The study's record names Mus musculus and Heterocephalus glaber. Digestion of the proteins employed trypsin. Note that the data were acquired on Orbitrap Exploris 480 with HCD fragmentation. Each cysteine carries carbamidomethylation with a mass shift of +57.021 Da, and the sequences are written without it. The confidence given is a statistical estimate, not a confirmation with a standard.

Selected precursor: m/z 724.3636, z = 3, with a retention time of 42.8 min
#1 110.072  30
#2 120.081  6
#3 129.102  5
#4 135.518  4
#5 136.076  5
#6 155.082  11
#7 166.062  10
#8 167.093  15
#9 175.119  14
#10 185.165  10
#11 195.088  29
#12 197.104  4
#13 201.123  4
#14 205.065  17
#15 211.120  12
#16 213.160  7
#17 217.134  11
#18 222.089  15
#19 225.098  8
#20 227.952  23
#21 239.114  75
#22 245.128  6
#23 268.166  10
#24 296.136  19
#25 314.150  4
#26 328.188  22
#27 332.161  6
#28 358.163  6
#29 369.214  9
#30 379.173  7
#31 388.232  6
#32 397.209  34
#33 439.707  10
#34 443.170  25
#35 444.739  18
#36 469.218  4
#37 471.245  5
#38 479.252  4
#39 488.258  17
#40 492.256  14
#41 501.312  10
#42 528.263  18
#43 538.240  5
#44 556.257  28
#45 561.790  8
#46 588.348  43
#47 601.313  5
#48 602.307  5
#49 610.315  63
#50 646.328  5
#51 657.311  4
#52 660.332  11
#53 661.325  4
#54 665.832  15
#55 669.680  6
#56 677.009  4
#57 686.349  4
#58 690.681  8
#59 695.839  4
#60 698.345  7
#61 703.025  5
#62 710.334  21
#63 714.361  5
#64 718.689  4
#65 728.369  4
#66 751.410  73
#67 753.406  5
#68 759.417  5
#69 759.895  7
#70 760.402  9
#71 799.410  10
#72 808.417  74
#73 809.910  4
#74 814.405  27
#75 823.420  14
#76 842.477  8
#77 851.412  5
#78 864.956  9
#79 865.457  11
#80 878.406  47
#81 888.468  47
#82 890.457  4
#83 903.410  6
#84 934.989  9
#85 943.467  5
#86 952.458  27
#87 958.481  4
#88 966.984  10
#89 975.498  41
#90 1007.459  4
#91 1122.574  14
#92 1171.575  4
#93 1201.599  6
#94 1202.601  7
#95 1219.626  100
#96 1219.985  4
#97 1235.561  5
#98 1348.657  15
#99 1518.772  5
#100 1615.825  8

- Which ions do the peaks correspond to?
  {"110.072": "H immonium", "120.081": "F immonium", "136.076": "Y immonium", "155.082": "internal PG", "167.093": "internal HG-CO", "175.119": "y(1)", "195.088": "internal HG", "197.104": "internal SH-CO", "201.123": "internal SL", "205.065": "internal GM(ox)", "211.120": "a(2)", "217.134": "internal PF-CO", "222.089": "b(4) 2+", "225.098": "internal SH", "239.114": "b(2)", "245.128": "internal PF", "268.166": "internal LPG", "296.136": "b(3)", "314.150": "internal PFS-H2O", "332.161": "internal PFS", "379.173": "b(4)-CH4SO", "388.232": "y(3)", "397.209": "internal PGLE", "443.170": "b(4)", "444.739": "y(7) 2+", "469.218": "internal PFSH", "479.252": "y(8)-H2O 2+", "488.258": "y(8) 2+", "492.256": "b(5)-CH4SO", "501.312": "y(4)", "528.263": "a(5)", "538.240": "b(5)-H2O", "556.257": "b(5)", "561.790": "y(9) 2+", "588.348": "y(5)", "601.313": "y(10)-H2O 2+", "610.315": "y(10) 2+", "646.328": "b(7)-CH4SO", "665.832": "y(11)-H2O 2+", "690.681": "y(18) 3+", "710.334": "b(7)", "718.689": "parent-NH3 3+", "751.410": "y(6)", "759.417": "b(8)-CH4SO", "759.895": "y(13) 2+", "760.402": "y(13) 2+ 13C", "799.410": "y(14)-H2O 2+", "808.417": "y(14) 2+", "823.420": "b(8)", "864.956": "y(15) 2+", "865.457": "y(15) 2+ 13C", "888.468": "y(7)", "934.989": "y(17)-CH4SO 2+", "952.458": "b(9)", "958.481": "y(8)-NH3", "966.984": "y(17) 2+", "975.498": "y(8)", "1122.574": "y(9)", "1201.599": "y(10)-H2O", "1202.601": "y(10)-NH3", "1219.626": "y(10)", "1348.657": "y(11)", "1518.772": "y(13)", "1615.825": "y(14)"}

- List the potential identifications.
  THGM(ox)LPGLEPFSHYSLNVR [0.99]